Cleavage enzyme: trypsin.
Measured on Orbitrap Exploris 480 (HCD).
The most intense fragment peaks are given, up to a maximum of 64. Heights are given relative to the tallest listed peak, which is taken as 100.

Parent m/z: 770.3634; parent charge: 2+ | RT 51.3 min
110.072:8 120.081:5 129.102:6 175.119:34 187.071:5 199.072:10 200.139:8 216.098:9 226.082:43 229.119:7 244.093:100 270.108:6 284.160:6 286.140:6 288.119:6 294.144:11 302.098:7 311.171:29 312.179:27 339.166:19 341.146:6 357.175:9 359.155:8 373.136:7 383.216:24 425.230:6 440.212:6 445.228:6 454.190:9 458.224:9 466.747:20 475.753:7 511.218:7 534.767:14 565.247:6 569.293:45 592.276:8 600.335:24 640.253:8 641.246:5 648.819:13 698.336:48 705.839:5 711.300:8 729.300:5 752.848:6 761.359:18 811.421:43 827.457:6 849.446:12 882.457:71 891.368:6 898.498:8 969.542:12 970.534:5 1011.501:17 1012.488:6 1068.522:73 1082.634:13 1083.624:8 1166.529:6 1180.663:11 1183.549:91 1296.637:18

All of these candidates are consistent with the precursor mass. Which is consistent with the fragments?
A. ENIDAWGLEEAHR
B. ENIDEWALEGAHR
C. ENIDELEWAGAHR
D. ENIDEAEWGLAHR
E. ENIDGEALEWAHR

E, sequence ENIDGEALEWAHR. In terms of matched b and y ions, the counts are 13 for A, 12 for B, 12 for C, 12 for D and 18 for E.

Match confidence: almost certain, 99%
Labelled peaks: 110.072 = imm. H | 175.119 = y1 | 216.098 = a2 | 226.082 = b2-H2O | 229.119 = int(ID) | 244.093 = b2 | 286.140 = int(IDG) | 302.098 = int(DGE) | 312.179 = y2 | 339.166 = b3-H2O | 357.175 = b3 | 373.136 = int(DGEA) | 383.216 = y3 | 454.190 = b4-H2O | 511.218 = b5-H2O | 534.767 = y9(2+) | 569.293 = y4 | 592.276 = y10(2+) | 640.253 = b6-H2O | 641.246 = b6-NH3 | 648.819 = y11(2+) | 698.336 = y5 | 705.839 = y12(2+) | 711.300 = b7-H2O | 729.300 = b7 | 761.359 = precursor-H2O(2+) | 811.421 = y6 | 882.457 = y7 | 1011.501 = y8 | 1068.522 = y9 | 1166.529 = y10-NH3 | 1183.549 = y10 | 1296.637 = y11
Apparently also in the isolation window: ADTAVLAAQVPAVEGK (2+), giving 187.071 = b2 | 288.119 = b3 | 359.155 = b4 | 458.224 = b5 | 600.335 = y6 | 827.457 = y8 | 898.498 = y9 | 969.542 = y10